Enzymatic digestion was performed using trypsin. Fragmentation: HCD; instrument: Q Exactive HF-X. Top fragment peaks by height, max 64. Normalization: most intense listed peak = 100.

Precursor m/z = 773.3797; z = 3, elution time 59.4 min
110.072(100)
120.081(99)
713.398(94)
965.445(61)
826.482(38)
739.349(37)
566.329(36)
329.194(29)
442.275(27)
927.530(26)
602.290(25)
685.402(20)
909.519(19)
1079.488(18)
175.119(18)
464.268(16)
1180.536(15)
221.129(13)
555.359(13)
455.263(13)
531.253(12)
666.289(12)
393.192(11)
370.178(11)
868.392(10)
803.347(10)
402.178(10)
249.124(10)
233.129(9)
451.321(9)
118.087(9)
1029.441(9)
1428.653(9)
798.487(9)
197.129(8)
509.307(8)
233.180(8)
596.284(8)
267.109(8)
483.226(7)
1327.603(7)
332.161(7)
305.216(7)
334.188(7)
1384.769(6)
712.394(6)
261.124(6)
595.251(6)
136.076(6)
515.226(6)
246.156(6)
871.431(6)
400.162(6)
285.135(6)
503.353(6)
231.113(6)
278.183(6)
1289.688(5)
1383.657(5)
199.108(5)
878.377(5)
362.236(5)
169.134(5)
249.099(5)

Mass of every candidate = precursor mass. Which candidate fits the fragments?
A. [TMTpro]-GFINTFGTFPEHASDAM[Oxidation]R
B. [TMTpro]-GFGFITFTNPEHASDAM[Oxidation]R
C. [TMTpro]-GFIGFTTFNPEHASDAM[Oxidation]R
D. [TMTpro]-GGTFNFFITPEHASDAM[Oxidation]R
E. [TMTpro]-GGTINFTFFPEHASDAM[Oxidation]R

Answer: B
b and y ions with a match: 11 for A, 15 for B, 13 for C, 10 for D and 10 for E.

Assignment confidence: firm, 99%
What each peak is: {"y1 +R": 175.119, "y3 +AM[Oxidation]": 393.192, "y5 +SD": 595.251, "y6 +A": 666.289, "y7 +H": 803.347, "y7(2+)": 402.178, "y9 +PE": 1029.441, "y9(2+)": 515.226, "b1 +[TMTpro]-G": 362.236, "b2 +F": 509.307, "b3 +G": 566.329, "b4 +F": 713.398, "b5 +I": 826.482, "b6 +T": 927.530, "b9 +FTN": 1289.688, "y3-CH4SO": 329.194, "y5-CH4SO": 531.253, "y6-CH4SO": 602.290, "y7-CH4SO": 739.349, "y7-CH4SO(2+)": 370.178, "y9-CH4SO": 965.445, "y9-CH4SO(2+)": 483.226, "y10-CH4SO": 1079.488, "y11-CH4SO": 1180.536, "y12-CH4SO": 1327.603, "y13-CH4SO": 1428.653, "y15-NH3(2+)": 868.392, "b6-H2O": 909.519, "a4": 685.402, "a5": 798.487, "int(TF-CO)": 221.129, "int(TF-H2O)": 231.113, "int(EH-H2O)": 249.099, "int(TF)": 249.124, "int(EH)": 267.109, "imm(H)": 110.072, "imm(F)": 120.081, "intact tag": 305.216}